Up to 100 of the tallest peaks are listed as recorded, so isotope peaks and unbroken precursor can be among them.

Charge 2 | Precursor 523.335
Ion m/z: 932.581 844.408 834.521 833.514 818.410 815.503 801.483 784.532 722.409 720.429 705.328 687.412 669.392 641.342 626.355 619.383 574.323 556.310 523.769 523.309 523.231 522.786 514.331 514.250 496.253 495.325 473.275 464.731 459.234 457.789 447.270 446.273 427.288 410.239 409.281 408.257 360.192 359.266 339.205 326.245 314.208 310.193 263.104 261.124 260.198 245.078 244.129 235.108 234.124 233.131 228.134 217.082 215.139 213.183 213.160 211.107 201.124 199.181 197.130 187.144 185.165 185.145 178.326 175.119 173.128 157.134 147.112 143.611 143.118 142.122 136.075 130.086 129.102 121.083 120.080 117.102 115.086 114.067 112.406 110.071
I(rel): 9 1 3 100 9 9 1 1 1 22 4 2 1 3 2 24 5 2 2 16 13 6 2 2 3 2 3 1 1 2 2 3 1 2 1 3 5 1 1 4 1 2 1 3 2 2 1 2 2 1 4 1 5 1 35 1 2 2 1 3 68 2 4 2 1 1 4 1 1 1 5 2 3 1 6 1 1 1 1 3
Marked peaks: y1 +K at 147.112; y2 +L at 260.198; y3 +V at 359.266; y5 +PY at 619.383; y5^2 at 310.193; y6 +T at 720.429; y7 +L at 833.514; y8 +V at 932.581; b2 +LV at 213.160; b3 +L at 326.245; b4 +T at 427.288; b6 +PY at 687.412; y1-H2O at 129.102; y1-NH3 at 130.086; y7-H2O at 815.503; y7-H2O^2 at 408.257; y8-H2O^2 at 457.789; b4-H2O at 409.281; b6-H2O at 669.392; a2 at 185.165; precursor-H2O^2 at 514.331; int(LT-CO) at 187.144; int(LT-H2O) at 197.130; int(LT) at 215.139; int(PY-CO) at 233.131; int(PY) at 261.124; int(VLT) at 314.208; int(PYV) at 360.192; int(PYVL) at 473.275; Y immonium at 136.075; y7 M+1 at 834.521
Peptide: LVLTPYVLK
Probability: 99%
Runners-up: none
Mods: none; Formula: C52H88N10O12; Calculated monoisotopic mass: 1044.6583 Da; Explained intensity: 72%; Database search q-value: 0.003; Residues whose order the peaks leave open: P5-Y6

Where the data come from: Organisms in this study: Yarrowia lipolytica and Rhodotorula toruloides. Conditions of this sample: strain: IFO0880; material: cells; method: label-free data-dependent acquisition, Orbitrap Fusion Lumos. The sample was digested using trypsin. Fragmentation method: HCD.